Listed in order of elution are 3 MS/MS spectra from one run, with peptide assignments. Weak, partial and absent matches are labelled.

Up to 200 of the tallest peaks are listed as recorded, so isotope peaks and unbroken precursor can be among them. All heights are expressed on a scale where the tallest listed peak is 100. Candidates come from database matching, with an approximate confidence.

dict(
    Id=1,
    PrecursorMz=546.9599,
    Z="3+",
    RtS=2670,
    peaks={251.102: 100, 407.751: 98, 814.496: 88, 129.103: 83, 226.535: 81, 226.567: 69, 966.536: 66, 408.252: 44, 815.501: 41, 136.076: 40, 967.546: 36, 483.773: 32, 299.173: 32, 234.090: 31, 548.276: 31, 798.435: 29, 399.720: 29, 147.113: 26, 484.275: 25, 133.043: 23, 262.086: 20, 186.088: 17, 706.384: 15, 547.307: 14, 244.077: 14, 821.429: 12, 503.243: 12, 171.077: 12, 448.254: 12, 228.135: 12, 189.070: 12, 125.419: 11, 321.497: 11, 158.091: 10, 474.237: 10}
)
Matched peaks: 147.113 -> y1 +K | 798.435 -> y7 | 399.720 -> y7^2+ | 966.536 -> y9 +PA | 483.773 -> y9^2+ | 262.086 -> b2 +C[Carbamidomethyl]T | 129.103 -> y1-18 | 244.077 -> b2-18 | 133.043 -> a1 | 234.090 -> a2 | 299.173 -> internal LNA | 484.275 -> y9^2+ 13C | 967.546 -> y9 13C
Shortlist:
1. C[Carbamidomethyl]TLNAIPASHSLLNK (0.85)

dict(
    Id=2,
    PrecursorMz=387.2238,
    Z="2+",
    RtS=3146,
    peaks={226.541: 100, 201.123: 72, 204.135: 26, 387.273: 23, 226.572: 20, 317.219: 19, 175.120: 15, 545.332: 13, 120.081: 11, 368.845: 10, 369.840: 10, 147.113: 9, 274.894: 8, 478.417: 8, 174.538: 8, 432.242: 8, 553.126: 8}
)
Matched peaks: 147.113 -> y1 +K | 204.135 -> y2 +G | 317.219 -> y3 +L | 432.242 -> y4 +D | 545.332 -> y5 +I | 201.123 -> a2
Shortlist:
1. DIIDLGK (0.95)

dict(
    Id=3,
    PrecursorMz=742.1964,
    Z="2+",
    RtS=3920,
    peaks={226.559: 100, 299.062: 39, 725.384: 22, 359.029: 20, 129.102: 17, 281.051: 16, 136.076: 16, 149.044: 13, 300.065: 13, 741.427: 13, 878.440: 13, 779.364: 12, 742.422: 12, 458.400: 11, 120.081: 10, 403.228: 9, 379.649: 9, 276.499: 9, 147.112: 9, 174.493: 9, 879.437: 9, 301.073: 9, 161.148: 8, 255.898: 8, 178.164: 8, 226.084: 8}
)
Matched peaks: none made
Shortlist: unassigned

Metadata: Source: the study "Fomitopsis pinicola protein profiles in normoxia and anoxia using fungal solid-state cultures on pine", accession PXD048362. The biological material was derived from Fomitopsis pinicola. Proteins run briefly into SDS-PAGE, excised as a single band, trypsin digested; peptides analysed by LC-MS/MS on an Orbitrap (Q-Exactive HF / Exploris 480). Digestion was done with trypsin. Tandem mass spectra were obtained on Orbitrap Exploris 480.